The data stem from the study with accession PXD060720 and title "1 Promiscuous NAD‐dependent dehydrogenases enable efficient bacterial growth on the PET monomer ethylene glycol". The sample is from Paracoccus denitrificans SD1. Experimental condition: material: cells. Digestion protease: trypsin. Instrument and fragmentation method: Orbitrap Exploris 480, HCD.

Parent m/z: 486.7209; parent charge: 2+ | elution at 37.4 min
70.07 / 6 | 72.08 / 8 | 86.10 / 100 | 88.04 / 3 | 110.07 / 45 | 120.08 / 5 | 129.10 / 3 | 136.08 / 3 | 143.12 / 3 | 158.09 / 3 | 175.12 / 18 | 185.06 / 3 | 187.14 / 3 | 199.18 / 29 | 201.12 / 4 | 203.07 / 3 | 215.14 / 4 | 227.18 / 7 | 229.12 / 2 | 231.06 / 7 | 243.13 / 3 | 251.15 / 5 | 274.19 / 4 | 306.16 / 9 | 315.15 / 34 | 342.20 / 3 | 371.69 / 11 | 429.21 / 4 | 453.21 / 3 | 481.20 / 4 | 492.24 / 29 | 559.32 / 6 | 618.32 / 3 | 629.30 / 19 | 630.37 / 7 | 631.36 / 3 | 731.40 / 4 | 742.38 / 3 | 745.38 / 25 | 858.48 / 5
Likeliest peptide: DDLHWMR, probability 99%
Calculated mass: 971.4283 Da
Backbone bonds with an ion: 6 of 6
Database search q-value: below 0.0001
Protein match: Na+/solute symporter (Pden_4552, A1BAS1)
Residues: 334-340
Taxon: Paracoccus denitrificans
Neutral mass: 971.427 Da
Peak assignments: imm L/I 86.10, a1 88.04, imm H 110.07, y1-NH3 158.09, y1 175.12, int DL-CO 201.12, a2 203.07, int DL 229.12, b2 231.06, int LH 251.15, y2 306.16, y4^2 315.15, y5^2 371.69, y6^2 429.21, a4 453.21, b4 481.20, y3 492.24, y4 629.30, y5 742.38